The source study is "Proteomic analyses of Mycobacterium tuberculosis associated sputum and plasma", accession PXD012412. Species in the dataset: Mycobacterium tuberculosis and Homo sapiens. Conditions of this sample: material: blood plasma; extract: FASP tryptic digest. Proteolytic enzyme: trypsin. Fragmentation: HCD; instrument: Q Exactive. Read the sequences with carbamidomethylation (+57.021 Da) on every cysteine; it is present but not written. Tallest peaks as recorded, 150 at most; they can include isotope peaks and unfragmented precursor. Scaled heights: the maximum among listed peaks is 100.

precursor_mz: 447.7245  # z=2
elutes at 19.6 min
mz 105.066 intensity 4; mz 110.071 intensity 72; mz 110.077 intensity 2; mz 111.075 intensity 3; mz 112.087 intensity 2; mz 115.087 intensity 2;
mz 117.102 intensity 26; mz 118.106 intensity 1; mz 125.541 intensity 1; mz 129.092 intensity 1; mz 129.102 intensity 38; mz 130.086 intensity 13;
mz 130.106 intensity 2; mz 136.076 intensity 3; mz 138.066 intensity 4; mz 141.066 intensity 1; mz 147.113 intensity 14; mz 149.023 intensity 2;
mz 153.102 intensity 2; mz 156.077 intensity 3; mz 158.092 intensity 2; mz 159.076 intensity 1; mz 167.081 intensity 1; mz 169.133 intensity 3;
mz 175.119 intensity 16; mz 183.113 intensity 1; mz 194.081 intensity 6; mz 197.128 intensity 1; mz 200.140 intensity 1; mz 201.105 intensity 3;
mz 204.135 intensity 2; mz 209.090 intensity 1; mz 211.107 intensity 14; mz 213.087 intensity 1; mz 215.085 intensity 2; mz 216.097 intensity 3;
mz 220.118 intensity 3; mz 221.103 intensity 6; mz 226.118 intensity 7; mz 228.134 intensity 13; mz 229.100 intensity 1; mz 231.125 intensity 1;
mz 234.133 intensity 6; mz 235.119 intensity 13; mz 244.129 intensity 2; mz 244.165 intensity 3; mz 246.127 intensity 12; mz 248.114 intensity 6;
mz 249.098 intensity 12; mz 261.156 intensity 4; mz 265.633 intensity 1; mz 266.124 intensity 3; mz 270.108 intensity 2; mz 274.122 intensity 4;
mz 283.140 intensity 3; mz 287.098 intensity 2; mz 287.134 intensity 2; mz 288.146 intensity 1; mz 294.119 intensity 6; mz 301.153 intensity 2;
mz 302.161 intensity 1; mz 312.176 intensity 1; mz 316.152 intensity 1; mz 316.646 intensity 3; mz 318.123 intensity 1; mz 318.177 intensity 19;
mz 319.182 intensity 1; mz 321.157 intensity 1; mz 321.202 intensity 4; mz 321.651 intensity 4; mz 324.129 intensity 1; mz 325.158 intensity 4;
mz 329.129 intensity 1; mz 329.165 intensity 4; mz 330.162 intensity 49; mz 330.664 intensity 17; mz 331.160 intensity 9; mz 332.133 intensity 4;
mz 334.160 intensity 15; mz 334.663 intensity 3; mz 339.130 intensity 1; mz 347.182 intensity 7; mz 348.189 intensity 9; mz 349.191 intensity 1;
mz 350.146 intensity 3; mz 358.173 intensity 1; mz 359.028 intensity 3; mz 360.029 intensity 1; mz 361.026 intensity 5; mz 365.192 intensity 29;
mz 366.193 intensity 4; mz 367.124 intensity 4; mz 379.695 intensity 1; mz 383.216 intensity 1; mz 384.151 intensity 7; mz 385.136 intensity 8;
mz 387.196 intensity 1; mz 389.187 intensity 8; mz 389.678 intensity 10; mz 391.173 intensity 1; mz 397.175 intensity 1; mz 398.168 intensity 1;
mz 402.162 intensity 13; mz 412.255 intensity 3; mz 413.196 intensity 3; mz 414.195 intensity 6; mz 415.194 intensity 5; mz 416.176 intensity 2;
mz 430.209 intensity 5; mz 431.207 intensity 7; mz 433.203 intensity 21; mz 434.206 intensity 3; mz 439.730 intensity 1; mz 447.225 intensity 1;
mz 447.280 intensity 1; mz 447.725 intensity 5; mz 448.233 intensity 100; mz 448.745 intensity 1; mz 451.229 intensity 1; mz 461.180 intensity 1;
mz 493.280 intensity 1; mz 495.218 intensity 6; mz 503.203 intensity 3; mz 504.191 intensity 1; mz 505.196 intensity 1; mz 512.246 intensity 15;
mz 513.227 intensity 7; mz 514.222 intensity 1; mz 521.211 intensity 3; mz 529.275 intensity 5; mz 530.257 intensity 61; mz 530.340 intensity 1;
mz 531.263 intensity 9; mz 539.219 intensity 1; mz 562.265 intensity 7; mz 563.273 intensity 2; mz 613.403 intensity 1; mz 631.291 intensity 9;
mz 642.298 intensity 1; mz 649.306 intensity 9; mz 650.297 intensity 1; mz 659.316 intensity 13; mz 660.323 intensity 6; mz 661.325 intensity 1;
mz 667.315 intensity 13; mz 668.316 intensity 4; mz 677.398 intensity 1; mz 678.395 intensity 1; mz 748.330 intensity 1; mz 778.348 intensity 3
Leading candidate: VQHPN[Deamidated]GNK - 0.99
Elemental formula: C37H59N13O13
Monoisotopic mass: 893.4355 Da
Explained intensity: 44%
Bond coverage: 6 of 7
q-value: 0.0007
Measured neutral mass: 893.434 Da
Peak labels:
- 110.071: imm H
- 111.075: imm H iso1
- 129.102: y1-H2O
- 130.086: y1-NH3
- 130.106: y1-H2O iso1
- 147.113: y1
- 200.140: a2
- 211.107: b2-NH3
- 213.087: int. PN[Deamidated]
- 228.134: b2
- 235.119: int. HP
- 244.129: y2-NH3
- 261.156: y2
- 265.633: y5++
- 266.124: int. QH
- 270.108: int. PN[Deamidated]G
- 287.098: int. N[Deamidated]GN
- 301.153: y3-NH3
- 318.177: y3
- 319.182: y3 iso1
- 334.160: y6++
- 334.663: y6++ iso1
- 347.182: b3-H2O
- 350.146: int. HPN[Deamidated]
- 365.192: b3
- 366.193: b3 iso1
- 384.151: int. PN[Deamidated]GN
- 389.678: y7-NH3++
- 415.194: y4-H2O
- 416.176: y4-NH3
- 433.203: y4
- 434.206: y4 iso1
- 447.725: precursor++
- 513.227: y5-NH3
- 530.257: y5
- 531.263: y5 iso1
- 667.315: y6
- 668.316: y6 iso1
- 748.330: b7
- 778.348: y7-NH3